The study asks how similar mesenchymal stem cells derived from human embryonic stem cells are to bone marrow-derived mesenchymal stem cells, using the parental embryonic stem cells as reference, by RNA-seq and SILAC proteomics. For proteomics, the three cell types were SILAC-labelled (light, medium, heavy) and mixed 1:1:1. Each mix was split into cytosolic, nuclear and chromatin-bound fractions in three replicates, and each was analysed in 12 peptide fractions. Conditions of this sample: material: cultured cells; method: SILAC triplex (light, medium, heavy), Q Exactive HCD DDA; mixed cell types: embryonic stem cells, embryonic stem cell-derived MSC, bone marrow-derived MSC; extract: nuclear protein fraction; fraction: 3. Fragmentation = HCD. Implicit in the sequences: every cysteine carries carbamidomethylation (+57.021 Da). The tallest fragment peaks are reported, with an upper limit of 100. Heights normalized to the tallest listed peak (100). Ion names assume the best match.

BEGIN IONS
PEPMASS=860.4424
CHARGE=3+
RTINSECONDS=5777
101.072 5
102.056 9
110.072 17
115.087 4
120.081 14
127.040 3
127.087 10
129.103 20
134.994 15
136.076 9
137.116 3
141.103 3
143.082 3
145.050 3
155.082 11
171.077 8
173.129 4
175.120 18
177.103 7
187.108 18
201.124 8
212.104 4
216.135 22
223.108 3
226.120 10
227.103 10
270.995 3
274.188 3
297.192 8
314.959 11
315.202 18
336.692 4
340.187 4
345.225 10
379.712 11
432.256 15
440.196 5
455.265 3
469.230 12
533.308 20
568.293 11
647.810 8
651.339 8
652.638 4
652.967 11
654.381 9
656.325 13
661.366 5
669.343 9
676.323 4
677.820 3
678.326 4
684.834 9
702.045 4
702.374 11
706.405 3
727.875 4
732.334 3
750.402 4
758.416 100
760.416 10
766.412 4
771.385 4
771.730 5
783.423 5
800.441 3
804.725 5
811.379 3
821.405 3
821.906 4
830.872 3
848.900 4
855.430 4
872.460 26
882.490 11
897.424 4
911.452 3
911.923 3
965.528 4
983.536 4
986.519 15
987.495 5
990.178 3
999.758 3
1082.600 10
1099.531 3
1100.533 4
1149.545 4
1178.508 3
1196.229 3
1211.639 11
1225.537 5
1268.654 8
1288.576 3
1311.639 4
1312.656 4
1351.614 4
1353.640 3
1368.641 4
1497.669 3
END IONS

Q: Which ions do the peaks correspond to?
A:
758.416 y7
872.460 y8
216.135 b2
533.308 y5
175.120 y1
315.202 b3
432.256 y4
986.519 y9
656.325 y12++
469.230 PEIE internal
155.082 GP internal
1211.639 b11
379.712 y7++
568.293 PEIEV internal
882.490 b8
127.087 GP-CO internal
1082.600 b10
227.103 PE internal
345.225 y3
226.120 PQ internal
684.834 y13++
669.343 PEIEVT internal
102.056 E immonium
654.381 b6
201.124 VT internal
297.192 b3-H2O
1268.654 b12
647.810 y12-NH3++
783.423 b7
101.072 Q immonium
661.366 y6
855.430 y8-NH3
1368.641 y13
1351.614 y13-NH3
1100.533 y10
983.536 b9
676.323 y13-NH3++
340.187 PEI internal
1311.639 y12
766.412 b7-NH3
965.528 b9-H2O
173.129 VT-CO internal
212.104 PN internal
274.188 y2
911.452 b17++

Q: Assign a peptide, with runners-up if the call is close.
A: SKVPEIEVTVEGPNNNNPQTSAVR, probability 0.99

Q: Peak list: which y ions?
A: y1, y2, y3, y4, y5, y6, y7, y8, y9, y10, y12 and y13.

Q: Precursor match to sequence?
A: Referenced to the computed m/z of 860.4402, the error is +2.6 ppm.

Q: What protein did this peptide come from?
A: General transcription factor II-I (GTF2I, P78347), residues 679 to 702.

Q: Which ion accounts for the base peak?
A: The ion observed at m/z 758.416 is y7. It represents the last 7 residues (PQTSAVR), charge 1+.